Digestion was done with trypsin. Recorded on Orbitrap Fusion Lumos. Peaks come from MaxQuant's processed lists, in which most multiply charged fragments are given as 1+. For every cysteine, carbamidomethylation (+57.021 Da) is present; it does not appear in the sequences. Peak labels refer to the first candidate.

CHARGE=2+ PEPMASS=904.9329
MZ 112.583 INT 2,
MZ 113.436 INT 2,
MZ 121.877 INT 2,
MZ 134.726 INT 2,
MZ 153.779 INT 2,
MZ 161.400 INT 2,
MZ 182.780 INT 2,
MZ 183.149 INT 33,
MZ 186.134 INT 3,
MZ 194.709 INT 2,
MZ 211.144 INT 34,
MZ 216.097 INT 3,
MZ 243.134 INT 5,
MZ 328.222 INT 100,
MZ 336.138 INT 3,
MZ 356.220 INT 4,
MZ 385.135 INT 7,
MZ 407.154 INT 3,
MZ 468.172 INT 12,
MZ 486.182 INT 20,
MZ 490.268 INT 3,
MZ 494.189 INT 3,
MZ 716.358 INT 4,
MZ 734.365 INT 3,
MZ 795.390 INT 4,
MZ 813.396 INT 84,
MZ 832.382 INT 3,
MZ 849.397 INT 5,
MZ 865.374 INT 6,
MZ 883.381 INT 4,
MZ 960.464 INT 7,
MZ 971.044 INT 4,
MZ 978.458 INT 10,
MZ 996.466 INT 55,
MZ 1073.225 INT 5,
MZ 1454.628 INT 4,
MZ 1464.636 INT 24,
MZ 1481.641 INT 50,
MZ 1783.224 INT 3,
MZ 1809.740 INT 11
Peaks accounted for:
328.222  y3
813.396  y8
996.466  b8
1481.641  b13
211.144  internal PI
183.149  internal PI-CO
486.182  internal PGDDT
978.458  b8-H2O
385.135  internal PGDD
960.464  y9
243.134  b2
849.397  b7
795.390  y8-H2O
356.220  b3
734.365  b6
216.097  internal SQ
494.189  internal SQYD
407.154  internal QYD
First choice: ELLSQYDFPGDDTPIV
Estimated probability: 0.90
Modifications: none
Elemental formula: C82H121N17O29
Precursor error: -0.2 ppm
Intensity explained: 80%
Backbone bonds with an ion: 6 of 15
Measured neutral mass: 1807.851 Da
Termini: one end was not made by the enzyme
Stretches of unproven order: E1-L2, S4-Y6, P9-T13, P14-V16